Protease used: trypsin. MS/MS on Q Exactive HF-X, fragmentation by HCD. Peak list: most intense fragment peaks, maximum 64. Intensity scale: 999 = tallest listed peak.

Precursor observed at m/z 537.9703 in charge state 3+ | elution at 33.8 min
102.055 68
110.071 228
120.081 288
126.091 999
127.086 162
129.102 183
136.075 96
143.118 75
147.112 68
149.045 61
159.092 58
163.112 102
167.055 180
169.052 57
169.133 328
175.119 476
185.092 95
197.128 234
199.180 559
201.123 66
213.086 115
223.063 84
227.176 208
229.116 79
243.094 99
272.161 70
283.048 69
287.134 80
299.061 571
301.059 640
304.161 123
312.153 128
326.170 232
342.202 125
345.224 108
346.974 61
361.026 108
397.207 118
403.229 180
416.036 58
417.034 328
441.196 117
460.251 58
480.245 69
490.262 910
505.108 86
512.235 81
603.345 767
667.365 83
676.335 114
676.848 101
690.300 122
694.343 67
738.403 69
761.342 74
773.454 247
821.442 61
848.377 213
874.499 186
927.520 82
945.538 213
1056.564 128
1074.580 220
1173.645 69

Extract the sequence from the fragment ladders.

The precursor sits at m/z 537.9703 with charge 3+, so the neutral mass is 1610.889 Da.

In the y series, reading runs from the C-terminus and begins at water plus a proton (19.018):
y1 175.119: +156.101 = R
y2 304.161: +129.042 = E
y3 403.229: +99.068 = V
y4 490.262: +87.033 = S
y5 603.345: +113.083 = L/I
y(n) 773.454: +170.109 = a gap that fits A + V, or G + L/I (order open)
y(n) 874.499: +101.045 = T
y(n) 945.538: +71.039 = A
y(n) 1074.580: +129.042 = E
y(n) 1173.645: +99.065 = V
Delta mass, final y ion to intact peptide (MH+): 438.25 = an unresolved gap

b ions, from the N-terminus, starting at a proton (1.007):
b2 227.176: +226.169 = perhaps L/I + L/I
b3 342.202: +115.026 = D
b(n) 667.365: +325.163 = an unresolved gap
b(n) 738.403: +71.038 = A

Across the two ladders, b 342.202 to the complement of y 1173.645: 97.06 = P

That gives [226.169]DPVEAT[170.109]LSVER; these steps do not settle the rest. Each L may be isoleucine.

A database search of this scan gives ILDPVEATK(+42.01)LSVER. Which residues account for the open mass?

The gap of 226.169 is IL, calculated 226.168.
The gap of 170.109 is K(+42.01), calculated 170.106.
Whole peptide: calculated 1610.888 Da, measured 1610.889.

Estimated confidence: 0.99
Labelled peaks: 126.091 [K(ac)-NH3 immonium], 490.262 [y4], 603.345 [y5], 199.180 [a2], 175.119 [y1], 773.454 [y6], 326.170 [internal LDP], 1074.580 [y9], 945.538 [y8], 227.176 [b2], 874.499 [y7], 403.229 [y3], 312.153 [internal DPV], 1056.564 [y9-H2O], 342.202 [b3], 304.161 [y2], 397.207 [internal PVEA], 441.196 [internal DPVE], 667.365 [b6], 927.520 [y8-H2O], 287.134 [y2-NH3], 143.118 [K(ac) immonium], 1173.645 [y10], 738.403 [b7], 102.055 [E immonium], 821.442 [b8-H2O]